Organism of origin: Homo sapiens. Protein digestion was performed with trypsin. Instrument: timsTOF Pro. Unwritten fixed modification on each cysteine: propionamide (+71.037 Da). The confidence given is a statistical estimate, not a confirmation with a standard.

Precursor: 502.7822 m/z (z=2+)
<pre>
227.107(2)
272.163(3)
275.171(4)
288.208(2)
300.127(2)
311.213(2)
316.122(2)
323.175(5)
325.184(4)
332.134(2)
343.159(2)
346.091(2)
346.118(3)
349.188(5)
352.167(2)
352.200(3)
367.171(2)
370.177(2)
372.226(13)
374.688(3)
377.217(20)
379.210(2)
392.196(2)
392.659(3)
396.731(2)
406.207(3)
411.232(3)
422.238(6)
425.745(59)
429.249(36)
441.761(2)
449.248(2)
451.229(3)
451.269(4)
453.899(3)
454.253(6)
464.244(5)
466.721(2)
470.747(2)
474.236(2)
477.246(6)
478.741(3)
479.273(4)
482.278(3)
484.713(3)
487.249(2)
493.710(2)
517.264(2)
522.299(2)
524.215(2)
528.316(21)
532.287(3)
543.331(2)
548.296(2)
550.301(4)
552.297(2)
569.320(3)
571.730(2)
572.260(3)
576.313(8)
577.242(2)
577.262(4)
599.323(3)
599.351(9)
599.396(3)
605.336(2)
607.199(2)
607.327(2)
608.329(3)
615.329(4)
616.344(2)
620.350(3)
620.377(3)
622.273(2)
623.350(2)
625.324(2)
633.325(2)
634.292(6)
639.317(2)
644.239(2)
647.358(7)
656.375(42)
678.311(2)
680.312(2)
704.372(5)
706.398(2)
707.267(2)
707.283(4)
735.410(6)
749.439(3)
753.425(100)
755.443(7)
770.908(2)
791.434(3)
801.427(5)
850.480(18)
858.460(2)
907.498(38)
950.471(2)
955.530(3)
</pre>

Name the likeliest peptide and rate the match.
PGPPGAVGPAGK 99%

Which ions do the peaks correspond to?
[(275.171, "y3"), (349.188, "b4"), (372.226, "y4"), (377.217, "y9++"), (406.207, "b5"), (422.238, "PPGAV internal"), (425.745, "y10++"), (429.249, "y5"), (449.248, "a6"), (454.253, "y11++"), (477.246, "b6"), (528.316, "y6"), (576.313, "b7"), (599.351, "y7"), (615.329, "b8-H2O"), (656.375, "y8"), (753.425, "y9"), (801.427, "b10"), (850.480, "y10"), (858.460, "b11"), (907.498, "y11")]

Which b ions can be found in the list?
b4, b5, b6, b7, b10 and b11.